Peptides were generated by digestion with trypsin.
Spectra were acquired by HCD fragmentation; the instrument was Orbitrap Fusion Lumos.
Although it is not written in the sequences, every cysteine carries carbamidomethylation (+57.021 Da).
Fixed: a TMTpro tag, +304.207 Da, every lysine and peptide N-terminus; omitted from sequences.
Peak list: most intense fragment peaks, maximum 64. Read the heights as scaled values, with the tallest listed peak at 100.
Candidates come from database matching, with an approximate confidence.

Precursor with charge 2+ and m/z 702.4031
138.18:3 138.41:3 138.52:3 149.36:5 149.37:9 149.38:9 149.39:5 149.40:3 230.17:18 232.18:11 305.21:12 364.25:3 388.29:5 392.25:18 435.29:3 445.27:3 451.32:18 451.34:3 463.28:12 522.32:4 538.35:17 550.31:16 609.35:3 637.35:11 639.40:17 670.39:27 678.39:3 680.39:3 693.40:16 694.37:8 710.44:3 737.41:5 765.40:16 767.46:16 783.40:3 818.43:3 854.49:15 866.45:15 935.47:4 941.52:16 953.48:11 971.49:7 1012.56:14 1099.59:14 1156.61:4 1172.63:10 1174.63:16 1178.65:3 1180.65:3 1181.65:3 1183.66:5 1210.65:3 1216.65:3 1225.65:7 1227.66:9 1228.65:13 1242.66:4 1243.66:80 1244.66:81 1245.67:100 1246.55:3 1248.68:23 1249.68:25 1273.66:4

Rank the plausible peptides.
SASSGATSK
How sure: 99%

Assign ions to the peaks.
451.32: y1+
538.35: y2+
639.40: y3+
710.44: y4+
767.46: y5+
854.49: y6+
941.52: y7+
1012.56: y8+
392.25: b1+
463.28: b2+
550.31: b3+
637.35: b4+
694.37: b5+
765.40: b6+
866.45: b7+
953.48: b8+
445.27: b2-H2O+
935.47: b8-H2O+
364.25: a1+
435.29: a2+
522.32: a3+
609.35: a4+
737.41: a6+
693.40: parent-H2O++
305.21: whole tag